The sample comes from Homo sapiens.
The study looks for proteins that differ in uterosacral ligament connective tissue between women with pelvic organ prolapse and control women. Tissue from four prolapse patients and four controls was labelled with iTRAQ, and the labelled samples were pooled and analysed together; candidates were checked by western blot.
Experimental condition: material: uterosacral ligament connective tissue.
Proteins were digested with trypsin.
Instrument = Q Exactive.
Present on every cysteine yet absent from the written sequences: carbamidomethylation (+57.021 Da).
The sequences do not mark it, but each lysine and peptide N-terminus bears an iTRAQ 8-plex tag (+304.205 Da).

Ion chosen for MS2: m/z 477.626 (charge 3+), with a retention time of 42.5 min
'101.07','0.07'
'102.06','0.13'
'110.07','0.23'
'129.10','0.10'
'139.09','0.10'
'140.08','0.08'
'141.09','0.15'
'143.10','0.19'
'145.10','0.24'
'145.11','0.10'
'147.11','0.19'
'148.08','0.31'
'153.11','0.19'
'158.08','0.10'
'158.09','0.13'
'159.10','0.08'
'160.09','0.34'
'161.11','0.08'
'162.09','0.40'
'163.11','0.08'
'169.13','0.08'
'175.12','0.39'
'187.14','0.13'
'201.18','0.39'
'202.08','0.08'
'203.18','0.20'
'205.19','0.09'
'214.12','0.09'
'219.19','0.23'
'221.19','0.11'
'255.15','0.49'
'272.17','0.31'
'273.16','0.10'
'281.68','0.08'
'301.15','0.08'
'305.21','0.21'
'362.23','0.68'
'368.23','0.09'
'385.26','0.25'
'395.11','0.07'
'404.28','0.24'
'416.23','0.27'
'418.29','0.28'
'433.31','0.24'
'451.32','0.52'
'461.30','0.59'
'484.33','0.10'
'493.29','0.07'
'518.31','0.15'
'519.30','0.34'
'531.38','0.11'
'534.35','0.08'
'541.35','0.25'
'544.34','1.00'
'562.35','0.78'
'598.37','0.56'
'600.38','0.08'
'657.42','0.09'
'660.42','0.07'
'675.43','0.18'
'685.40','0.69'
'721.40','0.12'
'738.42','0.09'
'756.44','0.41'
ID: GVTIASGGVLPR
Conf.: 99%
Theoretical neutral mass: 1429.8560 Da
Bond coverage: 11 of 11
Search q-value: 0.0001
Species: Homo sapiens
Neutral mass: 1429.856 Da
Order taken from the database: none
Ions assigned: 175.12 is y1; 272.17 is y2; 385.26 is y3; 484.33 is y4; 541.35 is y5; 598.37 is y6; 685.40 is y7; 756.44 is y8; 362.23 is b1; 461.30 is b2; 562.35 is b3; 675.43 is b4; 158.09 is y1-NH3; 255.15 is y2-NH3; 368.23 is y3-NH3; 738.42 is y8-H2O; 544.34 is b3-H2O; 657.42 is b4-H2O; 433.31 is a2; 534.35 is a3; 202.08 is internal SGG; 214.12 is internal GGV; 301.15 is internal SGGV